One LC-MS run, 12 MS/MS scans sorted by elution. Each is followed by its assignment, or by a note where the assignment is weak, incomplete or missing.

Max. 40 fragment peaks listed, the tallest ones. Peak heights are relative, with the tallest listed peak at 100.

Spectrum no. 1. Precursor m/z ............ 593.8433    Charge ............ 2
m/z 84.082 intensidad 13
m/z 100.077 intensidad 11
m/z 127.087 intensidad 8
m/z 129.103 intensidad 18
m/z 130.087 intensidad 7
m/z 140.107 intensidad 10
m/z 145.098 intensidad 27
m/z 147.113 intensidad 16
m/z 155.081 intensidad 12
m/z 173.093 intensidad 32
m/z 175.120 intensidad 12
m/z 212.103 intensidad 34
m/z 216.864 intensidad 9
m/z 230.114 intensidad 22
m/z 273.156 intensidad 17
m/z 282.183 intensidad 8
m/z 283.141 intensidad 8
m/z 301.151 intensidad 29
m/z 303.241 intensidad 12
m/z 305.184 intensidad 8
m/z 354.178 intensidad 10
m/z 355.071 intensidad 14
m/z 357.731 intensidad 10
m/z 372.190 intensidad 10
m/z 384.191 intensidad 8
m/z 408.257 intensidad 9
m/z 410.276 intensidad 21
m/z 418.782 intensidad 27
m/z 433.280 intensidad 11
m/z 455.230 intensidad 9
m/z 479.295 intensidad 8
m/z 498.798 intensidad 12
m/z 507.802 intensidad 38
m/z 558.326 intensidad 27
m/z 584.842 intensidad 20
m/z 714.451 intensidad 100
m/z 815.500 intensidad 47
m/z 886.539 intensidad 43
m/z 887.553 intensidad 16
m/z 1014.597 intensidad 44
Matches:
- ATGAATPK[+56.0262]KSAK - 0.85
- something else - 0.15
Ion assignments:
147.113: y1 +K
305.184: y3 +SA
433.280: y4 +K
714.451: y6 +PK[+56.0262]
357.731: y6 2+
815.500: y7 +T
408.257: y7 2+
886.539: y8 +A
479.295: y9 2+ +A
1014.597: y10 +G
507.802: y10 2+
558.326: y11 2+ +T
173.093: b2 +AT
230.114: b3 +G
301.151: b4 +A
372.190: b5 +A
129.103: y1-H2O
130.087: y1-NH3
498.798: y10-H2O 2+
155.081: b2-H2O
212.103: b3-H2O
283.141: b4-H2O
354.178: b5-H2O
455.230: b6-H2O
145.098: a2
273.156: a4
584.842: precursor-H2O 2+
282.183: int PK[+56.0262]
410.276: int PK[+56.0262]K
84.082: imm. K-NH3

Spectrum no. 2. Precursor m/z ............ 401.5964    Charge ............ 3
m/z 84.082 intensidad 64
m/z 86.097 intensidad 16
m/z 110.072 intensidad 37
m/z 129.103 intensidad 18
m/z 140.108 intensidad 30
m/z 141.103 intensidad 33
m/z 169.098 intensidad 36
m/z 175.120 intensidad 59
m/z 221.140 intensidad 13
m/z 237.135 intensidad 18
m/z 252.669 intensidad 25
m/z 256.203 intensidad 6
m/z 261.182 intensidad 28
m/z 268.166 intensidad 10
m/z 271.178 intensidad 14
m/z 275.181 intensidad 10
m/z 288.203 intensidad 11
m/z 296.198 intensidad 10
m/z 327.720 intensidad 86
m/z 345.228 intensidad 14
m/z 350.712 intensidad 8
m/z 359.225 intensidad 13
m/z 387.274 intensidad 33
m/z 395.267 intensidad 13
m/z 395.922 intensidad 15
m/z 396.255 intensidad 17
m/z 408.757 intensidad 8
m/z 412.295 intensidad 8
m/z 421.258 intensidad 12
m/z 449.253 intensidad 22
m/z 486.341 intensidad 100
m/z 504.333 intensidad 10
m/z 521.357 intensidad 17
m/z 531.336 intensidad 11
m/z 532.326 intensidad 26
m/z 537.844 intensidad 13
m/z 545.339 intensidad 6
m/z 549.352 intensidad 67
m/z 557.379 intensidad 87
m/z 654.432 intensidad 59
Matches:
- KK[+56.0262]VHPAVVIR - 0.85
- something else - 0.15
Ion assignments:
175.120: y1 +R
288.203: y2 +I
387.274: y3 +V
486.341: y4 +V
557.379: y5 +A
654.432: y6 +P
327.720: y6 2+
537.844: y9 2+ +K[+56.0262]VH
412.295: b3 +KK[+56.0262]V
549.352: b4 +H
275.181: b4 2+
359.225: b6 2+ +PA
408.757: b7 2+ +V
271.178: y2-NH3
296.198: b2-NH3
395.267: b3-NH3
532.326: b4-NH3
350.712: b6-NH3 2+
521.357: a4
395.922: precursor-NH3 3+
141.103: int PA-CO
169.098: int PA
237.135: int VH
268.166: int PAV
421.258: int K[+56.0262]VH
84.082: imm. K-NH3
86.097: imm. L/I
110.072: imm. H
396.255: precursor-NH3 3+ isotope

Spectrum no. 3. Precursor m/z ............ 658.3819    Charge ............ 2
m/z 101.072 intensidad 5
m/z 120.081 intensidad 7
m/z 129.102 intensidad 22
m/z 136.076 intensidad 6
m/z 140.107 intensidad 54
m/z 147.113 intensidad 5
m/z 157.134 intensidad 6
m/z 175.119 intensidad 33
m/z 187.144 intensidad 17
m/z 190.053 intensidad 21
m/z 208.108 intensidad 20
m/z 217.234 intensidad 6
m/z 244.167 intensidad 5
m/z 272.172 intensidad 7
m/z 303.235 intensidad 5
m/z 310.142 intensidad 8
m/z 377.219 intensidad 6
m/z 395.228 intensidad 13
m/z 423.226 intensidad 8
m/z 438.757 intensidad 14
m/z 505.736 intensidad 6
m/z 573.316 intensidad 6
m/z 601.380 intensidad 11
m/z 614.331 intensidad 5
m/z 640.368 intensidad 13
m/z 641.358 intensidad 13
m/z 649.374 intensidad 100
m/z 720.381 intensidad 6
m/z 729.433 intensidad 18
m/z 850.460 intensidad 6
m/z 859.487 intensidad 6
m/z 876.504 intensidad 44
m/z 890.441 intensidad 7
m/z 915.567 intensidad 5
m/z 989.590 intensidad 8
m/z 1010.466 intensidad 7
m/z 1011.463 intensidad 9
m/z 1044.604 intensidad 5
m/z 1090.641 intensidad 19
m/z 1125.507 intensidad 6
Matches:
- QPTIFQNKK[+56.0262]R - 0.45
- QPTIFQNK[+56.0262]KR - 0.45
Ion assignments (best match):
175.119: y1 +R
601.380: y4 +NKK[+56.0262]
729.433: y5 +Q
876.504: y6 +F
438.757: y6 2+
989.590: y7 +I
1090.641: y8 +T
859.487: y6-NH3
208.108: b2-H2O
310.142: b3-NH3
423.226: b4-NH3
101.072: a1
649.374: precursor-H2O 2+
120.081: imm. F

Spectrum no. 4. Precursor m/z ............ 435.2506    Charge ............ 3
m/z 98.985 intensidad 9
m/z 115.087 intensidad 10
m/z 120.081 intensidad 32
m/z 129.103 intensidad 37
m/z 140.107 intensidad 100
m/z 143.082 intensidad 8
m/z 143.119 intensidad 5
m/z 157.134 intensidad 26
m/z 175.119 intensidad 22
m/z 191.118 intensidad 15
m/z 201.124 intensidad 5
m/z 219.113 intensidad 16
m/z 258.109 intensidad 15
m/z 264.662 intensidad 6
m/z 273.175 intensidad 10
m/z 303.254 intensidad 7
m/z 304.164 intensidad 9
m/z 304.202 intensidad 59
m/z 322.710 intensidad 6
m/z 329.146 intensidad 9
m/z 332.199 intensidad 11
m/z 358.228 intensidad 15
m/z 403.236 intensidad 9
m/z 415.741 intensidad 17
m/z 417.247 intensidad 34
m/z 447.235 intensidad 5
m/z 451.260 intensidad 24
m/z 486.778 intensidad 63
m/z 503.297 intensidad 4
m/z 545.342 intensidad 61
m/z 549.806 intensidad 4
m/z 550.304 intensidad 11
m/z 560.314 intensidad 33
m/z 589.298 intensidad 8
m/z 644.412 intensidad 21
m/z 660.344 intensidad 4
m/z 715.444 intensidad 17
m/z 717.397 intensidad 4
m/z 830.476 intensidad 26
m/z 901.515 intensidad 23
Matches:
- K[+56.0262]FAADAVKLER - 0.85
- [+56.0262]-KFAADAVKLER - 0.05
Ion assignments (best match):
175.119: y1 +R
304.164: y2 +E
417.247: y3 +L
545.342: y4 +K
273.175: y4 2+
644.412: y5 +V
322.710: y5 2+
715.444: y6 +A
358.228: y6 2+
830.476: y7 +D
415.741: y7 2+
901.515: y8 +A
451.260: y8 2+
486.778: y9 2+ +A
560.314: y10 2+ +F
332.199: b2 +K[+56.0262]F
403.236: b3 +A
589.298: b5 +AD
660.344: b6 +A
264.662: y4-NH3 2+
157.134: a1
304.202: a2
115.087: int AA-CO
143.082: int AA
191.118: int FA-CO
219.113: int FA
258.109: int AAD
329.146: int AADA
120.081: imm. F

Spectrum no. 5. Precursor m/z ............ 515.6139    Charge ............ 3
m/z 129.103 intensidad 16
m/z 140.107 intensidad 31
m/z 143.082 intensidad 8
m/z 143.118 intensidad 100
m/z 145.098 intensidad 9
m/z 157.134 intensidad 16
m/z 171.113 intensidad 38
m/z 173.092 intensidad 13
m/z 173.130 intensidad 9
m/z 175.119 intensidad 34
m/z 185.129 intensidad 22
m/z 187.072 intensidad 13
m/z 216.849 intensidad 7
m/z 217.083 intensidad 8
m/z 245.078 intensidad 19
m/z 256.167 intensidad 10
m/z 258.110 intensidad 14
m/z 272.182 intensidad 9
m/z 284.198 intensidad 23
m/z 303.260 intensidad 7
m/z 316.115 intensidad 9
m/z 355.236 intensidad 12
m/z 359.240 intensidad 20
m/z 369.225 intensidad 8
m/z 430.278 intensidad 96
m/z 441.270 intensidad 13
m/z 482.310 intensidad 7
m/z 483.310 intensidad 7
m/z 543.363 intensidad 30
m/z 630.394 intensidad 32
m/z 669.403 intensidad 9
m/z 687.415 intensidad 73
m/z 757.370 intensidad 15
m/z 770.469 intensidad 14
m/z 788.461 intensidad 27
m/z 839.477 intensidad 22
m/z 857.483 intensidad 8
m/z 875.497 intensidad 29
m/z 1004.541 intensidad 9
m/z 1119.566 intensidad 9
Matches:
- GILAADESTGSIAK[+56.0262]R - 0.90
Ion assignments:
175.119: y1 +R
359.240: y2 +K[+56.0262]
430.278: y3 +A
543.363: y4 +I
272.182: y4 2+
630.394: y5 +S
687.415: y6 +G
788.461: y7 +T
875.497: y8 +S
1004.541: y9 +E
1119.566: y10 +D
171.113: b2 +GI
284.198: b3 +L
355.236: b4 +A
757.370: b8
669.403: y6-H2O
857.483: y8-H2O
143.118: a2
143.082: int AA
157.134: int LA-CO
185.129: int LA
187.072: int AD
217.083: int ES
245.078: int DE
256.167: int AK[+56.0262]
258.110: int AAD
316.115: int ADE

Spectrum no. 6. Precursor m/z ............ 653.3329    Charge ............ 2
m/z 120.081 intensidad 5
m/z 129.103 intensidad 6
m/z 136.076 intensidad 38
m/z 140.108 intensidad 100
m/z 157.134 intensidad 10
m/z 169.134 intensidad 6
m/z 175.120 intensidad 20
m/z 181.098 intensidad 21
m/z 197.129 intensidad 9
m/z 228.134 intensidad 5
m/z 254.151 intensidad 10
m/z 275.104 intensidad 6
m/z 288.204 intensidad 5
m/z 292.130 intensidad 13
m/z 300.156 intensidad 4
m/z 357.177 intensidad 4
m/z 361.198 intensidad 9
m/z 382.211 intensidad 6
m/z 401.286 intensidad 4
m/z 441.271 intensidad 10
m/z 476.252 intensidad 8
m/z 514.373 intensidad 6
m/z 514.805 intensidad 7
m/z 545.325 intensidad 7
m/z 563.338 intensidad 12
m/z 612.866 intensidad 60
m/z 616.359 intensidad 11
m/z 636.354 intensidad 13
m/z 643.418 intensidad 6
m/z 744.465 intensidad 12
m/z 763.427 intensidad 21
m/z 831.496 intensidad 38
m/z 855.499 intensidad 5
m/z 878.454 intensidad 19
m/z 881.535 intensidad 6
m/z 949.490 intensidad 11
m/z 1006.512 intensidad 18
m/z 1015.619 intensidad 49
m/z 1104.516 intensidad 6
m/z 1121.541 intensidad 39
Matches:
- K[+56.0262]DGADFAK[+56.0262]WR - 0.70
- [+56.0262]-KDGADFAK[+56.0262]WR - 0.20
Ion assignments (best match):
175.120: y1 +R
361.198: y2 +W
545.325: y3 +K[+56.0262]
616.359: y4 +A
763.427: y5 +F
878.454: y6 +D
949.490: y7 +A
1006.512: y8 +G
1121.541: y9 +D
300.156: b2 +K[+56.0262]D
357.177: b3 +G
1104.516: y9-NH3
157.134: a1
120.081: imm. F

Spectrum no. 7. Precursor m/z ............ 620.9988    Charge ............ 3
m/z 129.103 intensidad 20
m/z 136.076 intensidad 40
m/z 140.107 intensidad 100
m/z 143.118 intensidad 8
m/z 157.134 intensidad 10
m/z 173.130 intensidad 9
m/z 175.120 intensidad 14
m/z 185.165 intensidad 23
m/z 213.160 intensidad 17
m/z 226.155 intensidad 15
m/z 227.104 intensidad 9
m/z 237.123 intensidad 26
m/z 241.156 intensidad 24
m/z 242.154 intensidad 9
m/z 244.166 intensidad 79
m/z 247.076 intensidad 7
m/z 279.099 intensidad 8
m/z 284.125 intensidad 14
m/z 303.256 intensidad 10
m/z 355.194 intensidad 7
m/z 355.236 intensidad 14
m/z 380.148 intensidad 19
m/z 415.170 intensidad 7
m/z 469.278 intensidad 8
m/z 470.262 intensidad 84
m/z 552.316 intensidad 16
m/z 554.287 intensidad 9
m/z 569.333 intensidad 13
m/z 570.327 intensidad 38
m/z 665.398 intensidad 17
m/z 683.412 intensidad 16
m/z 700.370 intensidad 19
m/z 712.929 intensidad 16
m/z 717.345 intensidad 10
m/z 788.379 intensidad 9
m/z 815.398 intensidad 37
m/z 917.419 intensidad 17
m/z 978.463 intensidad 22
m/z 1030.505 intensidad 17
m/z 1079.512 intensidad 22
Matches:
- K[+56.0262]GINTLVTYDMVPEPK - 0.80
- [+56.0262]-KGINTLVTYDMVPEPK - 0.10
Ion assignments (best match):
244.166: y2 +PK
470.262: y4 +PE
569.333: y5 +V
700.370: y6 +M
815.398: y7 +D
978.463: y8 +Y
1079.512: y9 +T
242.154: b2 +K[+56.0262]G
355.236: b3 +I
469.278: b4 +N
570.327: b5 +T
683.412: b6 +L
129.103: y1-H2O
226.155: y2-H2O
355.194: y3-H2O
552.316: b5-H2O
665.398: b6-H2O
157.134: a1
185.165: int LV-CO
213.160: int LV
227.104: int PE
247.076: int DM
279.099: int YD
380.148: int TYD
136.076: imm. Y

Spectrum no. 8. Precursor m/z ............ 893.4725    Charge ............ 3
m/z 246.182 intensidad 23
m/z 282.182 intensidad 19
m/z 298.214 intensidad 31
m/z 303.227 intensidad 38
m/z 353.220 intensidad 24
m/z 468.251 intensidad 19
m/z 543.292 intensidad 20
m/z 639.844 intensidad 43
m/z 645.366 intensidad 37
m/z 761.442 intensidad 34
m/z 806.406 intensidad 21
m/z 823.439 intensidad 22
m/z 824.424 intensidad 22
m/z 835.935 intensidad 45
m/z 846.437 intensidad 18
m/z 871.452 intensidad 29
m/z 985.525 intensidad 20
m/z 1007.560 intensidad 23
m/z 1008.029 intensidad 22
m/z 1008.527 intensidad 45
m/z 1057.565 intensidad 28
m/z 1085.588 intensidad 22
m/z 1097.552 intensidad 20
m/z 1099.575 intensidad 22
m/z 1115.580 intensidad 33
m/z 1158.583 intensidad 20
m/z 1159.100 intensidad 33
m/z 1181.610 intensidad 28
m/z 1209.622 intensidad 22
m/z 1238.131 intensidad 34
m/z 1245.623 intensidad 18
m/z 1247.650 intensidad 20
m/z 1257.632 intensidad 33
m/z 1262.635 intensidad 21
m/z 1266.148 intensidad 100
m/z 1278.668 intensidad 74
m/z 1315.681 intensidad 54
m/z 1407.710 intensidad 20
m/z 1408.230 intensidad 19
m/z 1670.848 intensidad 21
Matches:
- K[+56.0262]PADLQNLAPGTHPPFITFNSEVK as its M+1 isotope - 0.35
- something else - 0.65
Ion assignments:
246.182: y2 +VK
824.424: y7
1181.610: y10 +PFI
1278.668: y11 +P
639.844: y11 2+
1670.848: y15
835.935: y15 2+
871.452: y16 2+ +A
282.182: b2 +K[+56.0262]P
353.220: b3 +A
468.251: b4 +D
823.439: b7 +LQN
1007.560: b9 +LA
1266.148: b23 2+
1238.131: y23-H2O 2+
806.406: b7-NH3
1245.623: b12-NH3
1099.575: b20-H2O 2+
1257.632: b23-NH3 2+

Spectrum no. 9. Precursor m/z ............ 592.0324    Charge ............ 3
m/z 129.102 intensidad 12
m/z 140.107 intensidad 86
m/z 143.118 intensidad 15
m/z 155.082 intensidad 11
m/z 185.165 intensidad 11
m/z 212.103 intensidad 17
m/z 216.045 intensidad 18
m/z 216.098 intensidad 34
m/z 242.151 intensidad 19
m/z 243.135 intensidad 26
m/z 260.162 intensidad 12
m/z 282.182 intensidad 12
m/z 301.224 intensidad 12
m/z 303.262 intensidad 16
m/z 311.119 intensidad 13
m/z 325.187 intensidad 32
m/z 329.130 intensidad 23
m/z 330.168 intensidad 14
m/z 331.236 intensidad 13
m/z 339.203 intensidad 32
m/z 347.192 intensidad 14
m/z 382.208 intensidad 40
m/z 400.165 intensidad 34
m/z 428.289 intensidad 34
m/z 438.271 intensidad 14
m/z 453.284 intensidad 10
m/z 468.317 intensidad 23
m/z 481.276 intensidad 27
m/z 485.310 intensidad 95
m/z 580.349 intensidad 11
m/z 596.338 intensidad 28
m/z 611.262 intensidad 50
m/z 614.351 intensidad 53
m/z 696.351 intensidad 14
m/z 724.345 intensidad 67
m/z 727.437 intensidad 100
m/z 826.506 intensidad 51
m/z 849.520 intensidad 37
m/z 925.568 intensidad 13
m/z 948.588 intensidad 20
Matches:
- GLLK[+56.0262]PGLNVVLEGPK[+56.0262]K - 0.85
- something else - 0.15
Ion assignments:
331.236: y2 +K[+56.0262]K
428.289: y3 +P
485.310: y4 +G
614.351: y5 +E
727.437: y6 +L
826.506: y7 +V
925.568: y8 +V
468.317: b4
849.520: b8
948.588: b9 +V
129.102: y1-H2O
596.338: y5-H2O
143.118: a2
155.082: int PG
243.135: int LE
282.182: int K[+56.0262]P
339.203: int K[+56.0262]PG
382.208: int PGLN
481.276: int PGLNV
580.349: int PGLNVV

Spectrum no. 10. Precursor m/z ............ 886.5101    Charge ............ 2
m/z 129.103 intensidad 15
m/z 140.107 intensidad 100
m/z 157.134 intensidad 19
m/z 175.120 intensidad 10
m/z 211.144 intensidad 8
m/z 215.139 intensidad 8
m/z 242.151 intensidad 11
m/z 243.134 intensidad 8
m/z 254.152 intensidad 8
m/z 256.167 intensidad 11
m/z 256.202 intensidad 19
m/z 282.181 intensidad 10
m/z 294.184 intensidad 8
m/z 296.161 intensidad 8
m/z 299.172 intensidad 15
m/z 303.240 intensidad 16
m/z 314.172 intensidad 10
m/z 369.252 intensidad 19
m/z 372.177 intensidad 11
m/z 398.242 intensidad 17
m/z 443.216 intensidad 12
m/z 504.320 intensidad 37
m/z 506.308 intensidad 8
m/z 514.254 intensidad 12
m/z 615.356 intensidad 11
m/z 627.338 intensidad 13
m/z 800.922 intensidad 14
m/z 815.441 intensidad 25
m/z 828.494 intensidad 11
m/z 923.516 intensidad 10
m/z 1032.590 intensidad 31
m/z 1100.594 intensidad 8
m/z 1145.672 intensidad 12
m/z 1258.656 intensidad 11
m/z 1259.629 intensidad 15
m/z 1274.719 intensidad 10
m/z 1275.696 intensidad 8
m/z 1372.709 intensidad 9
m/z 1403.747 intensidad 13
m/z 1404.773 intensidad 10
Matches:
- IAK[+56.0262]EEIFGPVQPLFK - 0.90
Ion assignments:
294.184: y2 +FK
504.320: y4 +PL
828.494: y7 +PVQ
1032.590: y9 +FG
1145.672: y10 +I
1274.719: y11 +E
1403.747: y12 +E
369.252: b3 +IAK[+56.0262]
627.338: b5 +EE
129.103: y1-H2O
615.356: y5-NH3
157.134: a2
254.152: int GPV
372.177: int EEI
443.216: int K[+56.0262]EE
514.254: int AK[+56.0262]EE

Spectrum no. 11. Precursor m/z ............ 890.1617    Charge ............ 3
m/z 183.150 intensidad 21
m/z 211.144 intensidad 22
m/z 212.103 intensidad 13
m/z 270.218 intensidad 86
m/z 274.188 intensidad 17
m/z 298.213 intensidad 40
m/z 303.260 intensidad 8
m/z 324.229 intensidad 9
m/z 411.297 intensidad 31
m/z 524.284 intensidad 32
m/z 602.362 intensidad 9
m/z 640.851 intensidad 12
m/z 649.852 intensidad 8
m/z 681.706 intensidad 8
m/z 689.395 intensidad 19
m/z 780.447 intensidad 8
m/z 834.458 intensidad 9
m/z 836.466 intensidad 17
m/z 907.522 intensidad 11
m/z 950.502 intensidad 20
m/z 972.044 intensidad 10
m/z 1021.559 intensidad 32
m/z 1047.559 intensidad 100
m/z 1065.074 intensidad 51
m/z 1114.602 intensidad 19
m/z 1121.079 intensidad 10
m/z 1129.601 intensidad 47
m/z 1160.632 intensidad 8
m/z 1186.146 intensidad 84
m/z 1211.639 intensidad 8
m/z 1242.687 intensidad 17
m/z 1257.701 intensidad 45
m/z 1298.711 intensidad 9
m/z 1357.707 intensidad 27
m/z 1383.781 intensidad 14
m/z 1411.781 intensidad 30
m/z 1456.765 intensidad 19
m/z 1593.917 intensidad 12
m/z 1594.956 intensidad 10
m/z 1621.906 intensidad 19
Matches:
- K[+56.0262]LLEGEESRISLPLPNFSSLNLR - 0.90
Ion assignments:
602.362: y5
689.395: y6 +S
836.466: y7 +F
950.502: y8 +N
1047.559: y9 +P
524.284: y9 2+
1160.632: y10 +L
1257.701: y11 +P
907.522: y16 2+
972.044: y17 2+ +E
1065.074: y19 2+ +GE
1129.601: y20 2+ +E
1186.146: y21 2+ +L
1242.687: y22 2+ +L
298.213: b2 +K[+56.0262]L
411.297: b3 +L
1298.711: b11
649.852: b11 2+
1411.781: b12 +L
1621.906: b14 +PL
1121.079: y20-NH3 2+
640.851: b11-H2O 2+
270.218: a2
1383.781: a12
1593.917: a14
183.150: int LP-CO
211.144: int LP
212.103: int PN
324.229: int LPL

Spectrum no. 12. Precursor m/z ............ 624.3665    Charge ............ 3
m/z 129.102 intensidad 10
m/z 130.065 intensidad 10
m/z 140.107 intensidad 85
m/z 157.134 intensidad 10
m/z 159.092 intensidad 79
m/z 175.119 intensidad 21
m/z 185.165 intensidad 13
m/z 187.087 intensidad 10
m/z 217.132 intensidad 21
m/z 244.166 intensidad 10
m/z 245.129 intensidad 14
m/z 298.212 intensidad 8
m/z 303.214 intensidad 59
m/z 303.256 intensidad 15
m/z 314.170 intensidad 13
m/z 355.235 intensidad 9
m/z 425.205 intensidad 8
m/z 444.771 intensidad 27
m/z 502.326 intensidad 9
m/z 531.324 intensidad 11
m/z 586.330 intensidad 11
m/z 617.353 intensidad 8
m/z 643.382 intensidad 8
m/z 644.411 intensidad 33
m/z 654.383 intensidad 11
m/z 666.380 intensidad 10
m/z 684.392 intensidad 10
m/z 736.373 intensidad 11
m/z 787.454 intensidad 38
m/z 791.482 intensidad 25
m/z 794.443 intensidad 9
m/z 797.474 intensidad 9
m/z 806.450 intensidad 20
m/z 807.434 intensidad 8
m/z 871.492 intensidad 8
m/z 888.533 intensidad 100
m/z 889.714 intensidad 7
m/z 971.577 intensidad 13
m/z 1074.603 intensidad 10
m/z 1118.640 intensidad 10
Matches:
- IGIK[+56.0262]ESLWPFLIDKR - 0.55
- something else - 0.45
Ion assignments:
175.119: y1 +R
303.214: y2 +K
531.324: y4 +ID
644.411: y5 +L
791.482: y6 +F
888.533: y7 +P
444.771: y7 2+
1074.603: y8 +W
794.443: y12 2+
684.392: b6
797.474: b7 +L
871.492: y7-NH3
666.380: b6-H2O
217.132: int PF-CO
245.129: int PF
298.212: int IK[+56.0262]
314.170: int K[+56.0262]E
355.235: int GIK[+56.0262]
159.092: imm. W

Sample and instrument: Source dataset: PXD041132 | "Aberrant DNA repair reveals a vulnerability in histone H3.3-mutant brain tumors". Organism(s): Homo sapiens. Conditions of this sample: strain: U2OS; material: cells (histone gel bands from total extract). The protease used was trypsin. Instrument = Q Exactive HF; fragmentation = HCD.